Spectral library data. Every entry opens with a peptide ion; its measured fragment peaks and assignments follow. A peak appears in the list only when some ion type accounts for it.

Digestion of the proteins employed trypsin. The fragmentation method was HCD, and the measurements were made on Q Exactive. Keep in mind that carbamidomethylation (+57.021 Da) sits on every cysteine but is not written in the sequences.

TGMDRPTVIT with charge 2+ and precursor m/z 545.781
86.097	100.0 = immonium L/I
102.055	5.3 = y1-18
104.053	7.5 = immonium M
120.066	21.7 = y1
131.082	4.3 = a2
159.076	5.4 = b2
185.165	6.8 = internal VI-28
201.123	1.9 = internal TV
213.160	5.1 = internal VI
215.139	26.5 = y2-18
233.149	14.6 = y2
380.177	1.9 = b7(2+)
420.702	2.6 = b8-18(2+)
429.711	4.9 = b8(2+)
741.334	5.1 = b7-18
759.349	9.0 = b7
801.437	1.7 = y7
830.416	13.2 = a8
858.411	60.6 = b8
932.479	1.7 = y8
971.494	11.7 = b9
Probability correct: 98%

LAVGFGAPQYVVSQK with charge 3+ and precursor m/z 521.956
120.081	42.0 = immonium F
129.102	38.0 = y1-18
130.086	11.5 = y1-17
136.076	92.2 = immonium Y
143.118	12.0 = internal AV-28
147.113	23.0 = y1
157.134	53.2 = a2
171.112	10.0 = internal AV
177.102	14.8 = internal GF-28
185.128	67.2 = b2
187.108	14.2 = internal VS
198.124	12.6 = internal PQ-28
205.097	16.2 = internal GF
216.098	9.4 = internal SQ
226.118	70.7 = internal PQ
228.134	12.3 = internal AVG
258.145	13.1 = y2-17
262.118	39.4 = internal GFG
275.170	11.1 = y2
276.134	11.8 = internal FGA
284.196	10.1 = b3
333.155	26.7 = internal GFGA
362.203	81.5 = y3
461.271	79.6 = y4
466.247	28.3 = y8-17(2+)
474.761	95.2 = y8(2+)
488.253	10.4 = internal PQYV
545.312	12.0 = b6
560.339	64.3 = y5
588.349	17.1 = a7
598.332	13.3 = b7-18
616.346	29.4 = b7
723.402	100.0 = y6
834.434	15.8 = y7-17
841.459	22.7 = b9
851.462	22.0 = y7
948.514	74.4 = y8
1076.575	12.8 = y10
Probability correct: 99%